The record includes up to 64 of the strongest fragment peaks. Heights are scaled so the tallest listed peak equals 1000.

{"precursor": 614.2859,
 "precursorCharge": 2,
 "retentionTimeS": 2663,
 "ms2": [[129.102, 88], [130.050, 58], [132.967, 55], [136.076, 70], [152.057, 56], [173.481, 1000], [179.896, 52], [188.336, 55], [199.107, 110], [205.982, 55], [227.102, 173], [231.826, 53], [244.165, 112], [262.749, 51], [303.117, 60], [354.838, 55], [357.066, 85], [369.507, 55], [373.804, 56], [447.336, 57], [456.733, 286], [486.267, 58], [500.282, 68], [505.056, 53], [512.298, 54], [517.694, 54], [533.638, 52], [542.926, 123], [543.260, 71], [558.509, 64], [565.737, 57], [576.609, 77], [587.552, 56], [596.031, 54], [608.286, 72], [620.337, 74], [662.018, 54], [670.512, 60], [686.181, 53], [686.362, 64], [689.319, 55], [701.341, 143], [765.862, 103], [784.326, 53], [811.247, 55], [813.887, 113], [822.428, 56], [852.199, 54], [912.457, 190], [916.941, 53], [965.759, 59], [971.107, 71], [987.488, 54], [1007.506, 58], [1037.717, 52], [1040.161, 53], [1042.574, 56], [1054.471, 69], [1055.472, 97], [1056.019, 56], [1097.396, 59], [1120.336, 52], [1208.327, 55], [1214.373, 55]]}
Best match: EGEPEWQQPK (good)
Mods: none | Calculated mass: 1226.5568 Da | Precursor mass error: +0.4 ppm | Intensity explained: 14% | Bonds covered: 4 of 9 | Organism: Chlamydomonas reinhardtii | Order taken from the database: E1-E3, P4-E5, P9-K10
Identified fragments:
  244.165 y2
  500.282 y4
  686.362 y5
  912.457 y7
  456.733 y7++
  129.102 y1-H2O

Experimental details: Origin (species): Chlamydomonas reinhardtii. Sample conditions: material: soluble secretome of mating gametes; extract: SDS-PAGE gel slice, tryptic digest. Digestion: trypsin. The measurements used Orbitrap Fusion as the mass spectrometer and HCD for fragmentation.